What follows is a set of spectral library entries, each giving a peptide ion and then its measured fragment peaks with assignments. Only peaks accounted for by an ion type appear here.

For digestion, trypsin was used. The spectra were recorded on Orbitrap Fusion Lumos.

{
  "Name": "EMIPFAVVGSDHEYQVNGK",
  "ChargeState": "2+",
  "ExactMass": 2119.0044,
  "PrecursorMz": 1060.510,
  "moz": [204.13,217.13,233.09,243.08,245.13,261.09,301.15,316.16,318.18,415.23,417.24,514.30,545.30,708.37,751.86,837.41,873.93,974.46,1176.53,1216.52,1233.55,1315.58,1332.62,1431.68,1502.73,1746.84],
  "relInt": [18.8,38.4,54.2,12.2,47.7,73.7,8.5,100.0,31.7,51.5,11.4,11.2,8.3,25.5,8.8,11.0,13.9,30.3,8.8,12.8,61.8,16.6,54.4,14.9,10.8,26.6],
  "ann": ["y2","int(PF-CO)","a2","b2-H2O","int(PF)","b2","y3-NH3","int(PFA)","y3","int(PFAV)","y4","int(PFAVV)","y5","y6","y14++","y7","y16++","y8","y10","y11-NH3","y11","y12-NH3","y12","y13","y14","y16"]
}
How sure: 99%

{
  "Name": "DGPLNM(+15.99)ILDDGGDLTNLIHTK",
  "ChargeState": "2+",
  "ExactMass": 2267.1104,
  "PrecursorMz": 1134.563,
  "moz": [110.07,239.11,248.16,262.08,270.11,325.19,367.21,375.17,385.22,480.21,498.30,580.27,611.39,627.24,644.27,725.43,740.33,757.35,826.48,939.57,1168.63,1283.65,1380.67,1398.69,1493.75,1511.77,1624.85],
  "relInt": [13.5,24.6,15.0,38.2,46.5,21.1,38.2,14.1,100.0,46.7,28.7,17.7,15.4,39.8,16.6,16.9,17.7,11.1,17.8,34.1,57.9,42.4,11.5,45.2,14.0,50.7,17.3],
  "ann": ["Imm-H","int(HT)","y2","int(NM(+15.99))","b3","int(PLN)","y3-H2O","int(LNM(+15.99))","y3","b5-NH3","y4","b6-CH4SO","y5","b6-NH3","b6","y6","b7-NH3","b7","y7","y8","y11","y12","y13-H2O","y13","y14-H2O","y14","y15"]
}
How sure: 99%

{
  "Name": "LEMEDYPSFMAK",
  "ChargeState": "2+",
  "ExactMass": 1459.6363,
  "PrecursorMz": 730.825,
  "moz": [102.05,104.05,120.08,129.10,130.09,136.08,147.11,167.08,185.09,215.14,218.15,233.09,243.08,243.13,245.08,261.09,332.16,349.19,376.11,463.20,496.26,534.24,583.29,662.33,680.34,843.40,958.43,1087.48,1218.51],
  "relInt": [9.3,16.0,5.9,6.2,4.6,10.9,11.2,10.9,7.0,82.0,12.9,16.7,6.0,76.6,7.4,19.2,19.1,14.6,27.1,8.1,16.3,8.1,7.1,5.0,100.0,43.8,41.3,28.4,16.4],
  "ann": ["Imm-E","Imm-M","Imm-F","y1-H2O","y1-NH3","Imm-Y","y1","int(PS-H2O)","int(PS)","a2","y2","int(EM-CO)","int(EM-H2O)","b2","int(ED)","int(EM)","y3-NH3","y3","int(MED)","int(PSFM)","y4","int(PSFMA)","y5","y6-H2O","y6","y7","y8","y9","y10"]
}
How sure: 99%

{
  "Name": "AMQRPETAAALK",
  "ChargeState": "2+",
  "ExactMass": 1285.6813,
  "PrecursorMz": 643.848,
  "moz": [129.10,130.09,147.11,175.09,203.08,242.19,260.20,331.23,402.27,407.70,487.24,713.34,800.45,814.39,857.42,867.41,885.42,928.47,956.46,999.50,1027.50,1112.58,1140.58,1286.69],
  "relInt": [11.3,9.0,17.7,2.5,1.0,1.7,11.0,4.3,2.2,1.4,3.5,2.3,4.7,1.9,1.1,3.3,18.1,5.5,28.3,15.8,50.4,15.5,18.8,100.0],
  "ann": ["y1-H2O","y1-NH3","y1","a2","b2","y2-H2O","y2","y3","y4","b7++","b4","b6","y8","b7","a8","b8-H2O","b8","a9","b9","a10","b10","a11","b11","p"]
}
How sure: 99%

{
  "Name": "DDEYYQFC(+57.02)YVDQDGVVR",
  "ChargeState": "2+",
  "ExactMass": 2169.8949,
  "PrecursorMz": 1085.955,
  "moz": [102.05,136.08,175.12,203.07,231.06,245.08,274.19,275.10,292.13,293.11,299.14,327.13,332.11,342.09,360.10,408.14,430.28,455.19,495.17,505.15,523.17,545.30,656.33,673.36,686.23,788.39,887.46,1050.52,1193.52,1210.55,1357.62,1467.65,1485.67,1648.74],
  "relInt": [5.6,38.2,23.1,13.1,48.0,7.5,11.6,5.1,16.5,9.6,14.6,5.5,7.7,12.5,100.0,5.9,87.2,5.7,7.5,5.9,29.2,13.5,9.3,63.7,6.3,49.2,38.3,51.8,9.8,75.6,91.3,21.0,42.0,26.6],
  "ann": ["Imm-E","Imm-Y","y1","a2","b2","int(DE)","y2","int(EY-H2O)","int(YQ)","int(EY)","int(YY-CO)","int(YY)","a3","b3-H2O","b3","int(DEY)","y4","int(YYQ)","a4","b4-H2O","b4","y5","y6-NH3","y6","b5","y7","y8","y9","y10-NH3","y10","y11","y12-H2O","y12","y13"]
}
How sure: 99%